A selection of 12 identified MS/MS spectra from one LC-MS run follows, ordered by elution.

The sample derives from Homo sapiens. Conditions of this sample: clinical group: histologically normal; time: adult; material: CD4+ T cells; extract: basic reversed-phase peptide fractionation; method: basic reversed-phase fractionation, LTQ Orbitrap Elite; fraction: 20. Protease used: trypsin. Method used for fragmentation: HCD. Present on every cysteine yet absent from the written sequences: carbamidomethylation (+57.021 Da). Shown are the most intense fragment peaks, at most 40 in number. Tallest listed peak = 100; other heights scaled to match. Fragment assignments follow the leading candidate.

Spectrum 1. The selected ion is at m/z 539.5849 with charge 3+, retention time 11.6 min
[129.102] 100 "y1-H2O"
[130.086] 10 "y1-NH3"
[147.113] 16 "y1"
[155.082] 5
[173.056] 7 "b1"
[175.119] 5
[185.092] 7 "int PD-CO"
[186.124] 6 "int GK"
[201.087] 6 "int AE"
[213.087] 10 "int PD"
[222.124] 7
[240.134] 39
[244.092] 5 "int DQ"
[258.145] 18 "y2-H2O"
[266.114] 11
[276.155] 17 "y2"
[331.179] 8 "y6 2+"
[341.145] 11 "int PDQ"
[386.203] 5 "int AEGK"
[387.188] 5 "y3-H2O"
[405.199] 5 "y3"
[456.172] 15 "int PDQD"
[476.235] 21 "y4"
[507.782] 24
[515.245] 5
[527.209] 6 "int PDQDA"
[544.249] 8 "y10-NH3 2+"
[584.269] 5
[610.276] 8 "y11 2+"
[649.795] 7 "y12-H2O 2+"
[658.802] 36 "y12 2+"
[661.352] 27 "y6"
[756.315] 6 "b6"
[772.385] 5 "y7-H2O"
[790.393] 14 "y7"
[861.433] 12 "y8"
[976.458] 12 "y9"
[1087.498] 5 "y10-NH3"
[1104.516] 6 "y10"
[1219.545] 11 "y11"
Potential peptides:
1) [+43.0058]-EKPDQDAEGKAEEK (99%)
PTMs: carbamylation on the N-terminus; Backbone bonds with an ion: 12 of 13; From protein: Brain acid soluble protein 1 (BASP1, P80723); Residues: 56-69; Organism: Homo sapiens; Neutral mass: 1615.733 Da

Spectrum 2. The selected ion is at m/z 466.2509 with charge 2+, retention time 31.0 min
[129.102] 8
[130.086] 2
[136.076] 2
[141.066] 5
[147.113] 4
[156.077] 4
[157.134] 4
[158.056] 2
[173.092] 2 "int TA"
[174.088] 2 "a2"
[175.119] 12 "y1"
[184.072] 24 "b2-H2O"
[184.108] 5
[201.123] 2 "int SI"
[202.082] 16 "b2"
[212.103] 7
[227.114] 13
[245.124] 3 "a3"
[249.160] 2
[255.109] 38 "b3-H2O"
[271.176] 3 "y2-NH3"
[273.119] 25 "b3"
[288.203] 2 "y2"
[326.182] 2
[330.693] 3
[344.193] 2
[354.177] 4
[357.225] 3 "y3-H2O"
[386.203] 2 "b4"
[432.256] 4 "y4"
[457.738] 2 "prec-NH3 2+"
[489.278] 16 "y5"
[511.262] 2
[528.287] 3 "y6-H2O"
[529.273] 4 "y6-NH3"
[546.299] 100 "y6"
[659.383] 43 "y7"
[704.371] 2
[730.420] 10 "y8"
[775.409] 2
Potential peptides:
1) [+43.0058]-GTALGGGSIR (99%)
PTMs: carbamylation on the N-terminus; Backbone bonds with an ion: 7 of 9; From protein: WAS/WASL-interacting protein family member 1 (WIPF1, O43516); Residues: 227-236; Organism: Homo sapiens; Neutral mass: 930.487 Da

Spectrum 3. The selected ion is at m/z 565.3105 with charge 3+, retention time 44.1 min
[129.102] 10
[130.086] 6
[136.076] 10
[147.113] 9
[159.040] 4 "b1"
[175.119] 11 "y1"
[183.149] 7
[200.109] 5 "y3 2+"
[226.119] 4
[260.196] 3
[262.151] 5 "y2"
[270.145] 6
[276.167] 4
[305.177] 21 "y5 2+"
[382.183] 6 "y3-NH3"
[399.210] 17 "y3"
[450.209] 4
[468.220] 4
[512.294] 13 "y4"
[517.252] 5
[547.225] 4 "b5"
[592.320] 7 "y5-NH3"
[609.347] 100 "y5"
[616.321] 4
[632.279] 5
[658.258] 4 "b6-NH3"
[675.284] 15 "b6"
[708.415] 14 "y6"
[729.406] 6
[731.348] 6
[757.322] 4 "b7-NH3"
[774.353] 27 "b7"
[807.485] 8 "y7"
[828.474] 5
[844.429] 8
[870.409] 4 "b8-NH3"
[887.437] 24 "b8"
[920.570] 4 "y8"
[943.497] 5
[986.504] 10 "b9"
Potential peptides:
1) [+43.0058]-DGPPHQVLVVPLHSR (99%)
PTMs: carbamylation on the N-terminus; Backbone bonds with an ion: 11 of 14; From protein: Pre-rRNA-processing protein TSR1 homolog (TSR1, Q2NL82); Residues: 79-93; Organism: Homo sapiens; Neutral mass: 1692.910 Da

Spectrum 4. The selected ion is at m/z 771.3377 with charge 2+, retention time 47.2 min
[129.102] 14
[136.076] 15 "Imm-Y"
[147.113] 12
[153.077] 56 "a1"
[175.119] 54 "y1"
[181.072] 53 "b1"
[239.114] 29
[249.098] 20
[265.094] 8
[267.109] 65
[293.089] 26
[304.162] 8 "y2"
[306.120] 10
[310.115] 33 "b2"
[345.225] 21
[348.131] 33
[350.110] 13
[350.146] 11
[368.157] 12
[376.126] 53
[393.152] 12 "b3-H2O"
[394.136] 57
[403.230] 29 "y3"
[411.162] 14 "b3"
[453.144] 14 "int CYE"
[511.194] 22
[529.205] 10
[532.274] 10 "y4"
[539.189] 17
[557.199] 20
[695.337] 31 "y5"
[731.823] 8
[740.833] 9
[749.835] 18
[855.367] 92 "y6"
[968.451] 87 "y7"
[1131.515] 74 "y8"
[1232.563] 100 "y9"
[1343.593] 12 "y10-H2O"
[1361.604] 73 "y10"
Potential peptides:
1) [+43.0058]-HETYLCYEVER (99%)
PTMs: carbamylation on the N-terminus; Backbone bonds with an ion: 10 of 10; From protein: DNA dC->dU-editing enzyme APOBEC-3G (APOBEC3G, Q9HC16); Residues: 216-226; Organism: Homo sapiens; Neutral mass: 1540.661 Da

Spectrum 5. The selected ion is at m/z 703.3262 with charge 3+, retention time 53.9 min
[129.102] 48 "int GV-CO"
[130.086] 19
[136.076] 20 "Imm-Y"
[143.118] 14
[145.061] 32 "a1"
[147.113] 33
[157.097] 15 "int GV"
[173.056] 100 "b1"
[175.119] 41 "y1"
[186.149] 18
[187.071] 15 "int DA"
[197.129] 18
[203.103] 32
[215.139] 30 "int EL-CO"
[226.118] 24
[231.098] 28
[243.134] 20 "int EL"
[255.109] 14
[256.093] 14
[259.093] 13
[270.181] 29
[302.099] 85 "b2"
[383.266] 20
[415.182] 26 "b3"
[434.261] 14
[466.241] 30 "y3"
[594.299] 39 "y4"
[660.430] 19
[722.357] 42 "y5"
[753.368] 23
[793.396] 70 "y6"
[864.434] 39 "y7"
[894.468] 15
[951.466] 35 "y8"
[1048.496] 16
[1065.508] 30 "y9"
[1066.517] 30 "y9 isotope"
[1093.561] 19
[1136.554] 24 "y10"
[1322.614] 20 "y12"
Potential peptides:
1) [+43.0058]-EELQSGVDAANSAAQQYQR (99%)
PTMs: carbamylation on the N-terminus; Backbone bonds with an ion: 13 of 18; From protein: Ras GTPase-activating-like protein IQGAP1 (IQGAP1, P46940); Residues: 369-387; Organism: Homo sapiens; Neutral mass: 2106.957 Da

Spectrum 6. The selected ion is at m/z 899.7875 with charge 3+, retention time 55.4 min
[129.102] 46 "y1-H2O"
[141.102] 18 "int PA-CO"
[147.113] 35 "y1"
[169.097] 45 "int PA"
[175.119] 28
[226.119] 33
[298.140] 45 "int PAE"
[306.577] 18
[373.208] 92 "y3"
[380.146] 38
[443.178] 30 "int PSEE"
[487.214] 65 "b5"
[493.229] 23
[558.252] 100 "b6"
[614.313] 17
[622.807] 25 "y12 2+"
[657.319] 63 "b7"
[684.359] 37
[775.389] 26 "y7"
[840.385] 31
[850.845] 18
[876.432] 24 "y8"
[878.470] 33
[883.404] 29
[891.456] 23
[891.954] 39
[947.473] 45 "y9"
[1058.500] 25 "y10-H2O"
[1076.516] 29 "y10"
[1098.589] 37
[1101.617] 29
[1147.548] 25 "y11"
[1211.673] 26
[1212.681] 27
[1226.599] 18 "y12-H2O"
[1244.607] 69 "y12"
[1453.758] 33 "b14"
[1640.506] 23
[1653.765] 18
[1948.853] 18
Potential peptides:
1) [+43.0058]-GVSEAAVLKPSEELPAEATSSVEPEK (90%)
PTMs: carbamylation on the N-terminus; Backbone bonds with an ion: 11 of 25; From protein: SR-related and CTD-associated factor 4 (SCAF4, O95104); Residues: 1112-1137; Organism: Homo sapiens; Neutral mass: 2696.341 Da

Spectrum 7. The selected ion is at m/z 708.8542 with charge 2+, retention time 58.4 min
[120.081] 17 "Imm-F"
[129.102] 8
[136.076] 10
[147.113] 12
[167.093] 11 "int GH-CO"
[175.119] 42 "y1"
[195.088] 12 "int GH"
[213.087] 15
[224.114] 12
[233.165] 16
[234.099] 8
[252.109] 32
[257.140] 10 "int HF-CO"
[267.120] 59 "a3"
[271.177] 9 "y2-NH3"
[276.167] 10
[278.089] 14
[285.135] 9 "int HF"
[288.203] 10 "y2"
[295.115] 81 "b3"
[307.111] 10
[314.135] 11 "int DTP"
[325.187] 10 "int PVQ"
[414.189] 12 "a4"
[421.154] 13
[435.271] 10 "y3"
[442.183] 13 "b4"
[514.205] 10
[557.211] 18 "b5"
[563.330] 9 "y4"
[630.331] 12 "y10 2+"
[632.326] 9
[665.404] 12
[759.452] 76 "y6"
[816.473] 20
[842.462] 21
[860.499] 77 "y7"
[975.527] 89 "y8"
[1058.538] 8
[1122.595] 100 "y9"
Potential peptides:
1) [+43.0058]-GGHFDTPVQFLR (99%)
PTMs: carbamylation on the N-terminus; Backbone bonds with an ion: 9 of 11; From protein: Headcase protein homolog (HECA, Q9UBI9); Residues: 334-345; Organism: Homo sapiens; Neutral mass: 1415.694 Da

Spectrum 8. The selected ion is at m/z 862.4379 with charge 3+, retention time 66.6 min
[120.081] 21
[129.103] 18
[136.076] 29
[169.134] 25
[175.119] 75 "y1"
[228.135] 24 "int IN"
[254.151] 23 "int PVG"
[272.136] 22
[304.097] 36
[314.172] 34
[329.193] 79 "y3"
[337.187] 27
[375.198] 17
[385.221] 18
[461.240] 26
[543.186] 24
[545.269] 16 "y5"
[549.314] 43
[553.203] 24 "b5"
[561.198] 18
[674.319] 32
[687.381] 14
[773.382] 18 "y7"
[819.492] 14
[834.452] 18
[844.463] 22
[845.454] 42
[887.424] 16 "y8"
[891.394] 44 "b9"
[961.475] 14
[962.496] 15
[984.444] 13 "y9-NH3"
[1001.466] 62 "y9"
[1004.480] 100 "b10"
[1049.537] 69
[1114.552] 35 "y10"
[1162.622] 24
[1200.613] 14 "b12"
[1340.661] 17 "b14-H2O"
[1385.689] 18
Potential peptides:
1) [+43.0058]-EGDAHPLGALPVGTLINNVESEPGR (99%)
PTMs: carbamylation on the N-terminus; Backbone bonds with an ion: 11 of 24; From protein: Large ribosomal subunit protein uL2m (MRPL2, Q5T653); Residues: 178-202; Organism: Homo sapiens; Neutral mass: 2584.292 Da

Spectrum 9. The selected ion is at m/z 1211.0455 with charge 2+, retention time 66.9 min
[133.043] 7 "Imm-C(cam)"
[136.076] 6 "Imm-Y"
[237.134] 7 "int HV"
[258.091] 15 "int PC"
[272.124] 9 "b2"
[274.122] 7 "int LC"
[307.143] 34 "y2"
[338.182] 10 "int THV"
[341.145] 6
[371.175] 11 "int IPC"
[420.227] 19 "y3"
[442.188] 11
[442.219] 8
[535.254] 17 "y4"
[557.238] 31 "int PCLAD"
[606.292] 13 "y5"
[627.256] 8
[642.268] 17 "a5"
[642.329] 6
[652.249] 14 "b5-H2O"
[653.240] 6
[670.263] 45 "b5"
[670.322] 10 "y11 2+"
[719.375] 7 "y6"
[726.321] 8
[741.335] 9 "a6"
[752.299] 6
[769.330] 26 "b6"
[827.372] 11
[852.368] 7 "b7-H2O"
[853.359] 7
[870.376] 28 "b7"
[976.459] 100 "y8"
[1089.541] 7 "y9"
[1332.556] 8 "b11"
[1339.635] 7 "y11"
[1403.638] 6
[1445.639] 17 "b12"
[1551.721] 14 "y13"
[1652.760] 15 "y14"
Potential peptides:
1) [+43.0058]-DLCTHVTPDSYIPCLADLCK (99%)
PTMs: carbamylation on the N-terminus; Backbone bonds with an ion: 12 of 19; From protein: Syndetin (VPS50, Q96JG6); Residues: 311-330; Organism: Homo sapiens; Neutral mass: 2420.076 Da

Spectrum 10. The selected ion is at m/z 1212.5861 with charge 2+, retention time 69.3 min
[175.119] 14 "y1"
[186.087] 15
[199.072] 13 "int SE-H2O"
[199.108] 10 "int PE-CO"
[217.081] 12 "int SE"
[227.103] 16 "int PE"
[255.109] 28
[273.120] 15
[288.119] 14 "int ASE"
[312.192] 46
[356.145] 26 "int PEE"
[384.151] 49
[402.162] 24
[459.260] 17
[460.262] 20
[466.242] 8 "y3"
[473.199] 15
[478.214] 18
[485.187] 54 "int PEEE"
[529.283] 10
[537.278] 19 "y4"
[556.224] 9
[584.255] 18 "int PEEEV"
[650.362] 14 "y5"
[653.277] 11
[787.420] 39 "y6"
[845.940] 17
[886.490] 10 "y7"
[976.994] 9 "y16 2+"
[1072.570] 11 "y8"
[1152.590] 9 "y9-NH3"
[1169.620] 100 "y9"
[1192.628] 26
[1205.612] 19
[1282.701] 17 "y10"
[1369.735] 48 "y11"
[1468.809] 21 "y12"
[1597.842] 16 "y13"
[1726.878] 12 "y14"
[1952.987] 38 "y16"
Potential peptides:
1) [+42.0106]-AASEAPEEEVSLPWVHLAYQR (90%)
PTMs: acetylation on the N-terminus; Backbone bonds with an ion: 14 of 20; From protein: E3 ubiquitin-protein ligase RNF213 (RNF213, Q63HN8); Residues: 3800-3820; Organism: Homo sapiens; Neutral mass: 2423.158 Da

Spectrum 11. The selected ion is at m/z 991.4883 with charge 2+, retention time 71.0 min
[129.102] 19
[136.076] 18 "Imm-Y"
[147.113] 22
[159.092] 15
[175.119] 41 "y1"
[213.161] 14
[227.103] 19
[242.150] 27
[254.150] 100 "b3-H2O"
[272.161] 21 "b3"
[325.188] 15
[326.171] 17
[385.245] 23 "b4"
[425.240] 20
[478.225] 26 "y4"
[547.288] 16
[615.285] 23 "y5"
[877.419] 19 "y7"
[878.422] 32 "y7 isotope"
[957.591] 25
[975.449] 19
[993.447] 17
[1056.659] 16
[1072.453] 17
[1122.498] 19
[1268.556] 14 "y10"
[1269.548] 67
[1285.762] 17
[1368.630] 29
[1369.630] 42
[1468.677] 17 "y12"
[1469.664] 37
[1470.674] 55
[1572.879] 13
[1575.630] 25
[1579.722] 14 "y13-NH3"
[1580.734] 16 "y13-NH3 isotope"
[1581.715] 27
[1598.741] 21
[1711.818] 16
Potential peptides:
1) ATVLQTVFEDYVHSSER picked at isotope +1 (90%)
PTMs: none; Backbone bonds with an ion: 8 of 16; From protein: ATP-dependent DNA helicase DDX31 (DDX31, Q9H8H2); Residues: 690-706; Organism: Homo sapiens; Neutral mass: 1980.962 Da (M+1 peak)

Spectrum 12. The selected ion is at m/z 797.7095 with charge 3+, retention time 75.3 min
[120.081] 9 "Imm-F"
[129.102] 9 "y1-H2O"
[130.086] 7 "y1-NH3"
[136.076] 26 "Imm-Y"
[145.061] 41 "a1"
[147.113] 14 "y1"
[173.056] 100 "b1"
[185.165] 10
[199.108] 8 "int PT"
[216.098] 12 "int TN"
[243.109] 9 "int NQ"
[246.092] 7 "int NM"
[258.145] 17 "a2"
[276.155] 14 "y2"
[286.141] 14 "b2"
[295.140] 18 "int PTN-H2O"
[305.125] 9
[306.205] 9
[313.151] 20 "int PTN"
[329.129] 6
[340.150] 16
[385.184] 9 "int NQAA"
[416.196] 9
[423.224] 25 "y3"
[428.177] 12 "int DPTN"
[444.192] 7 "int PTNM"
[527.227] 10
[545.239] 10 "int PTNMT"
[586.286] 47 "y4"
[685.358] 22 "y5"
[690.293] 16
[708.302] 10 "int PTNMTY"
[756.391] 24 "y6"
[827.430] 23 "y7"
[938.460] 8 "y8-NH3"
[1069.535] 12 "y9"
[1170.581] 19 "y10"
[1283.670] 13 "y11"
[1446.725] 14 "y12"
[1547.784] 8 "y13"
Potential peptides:
1) [+43.0058]-ELDPTNMTYITNQAAVYFEK (99%)
PTMs: carbamylation on the N-terminus; Backbone bonds with an ion: 14 of 19; From protein: Stress-induced-phosphoprotein 1 (STIP1, P31948); Residues: 253-272; Organism: Homo sapiens; Neutral mass: 2390.107 Da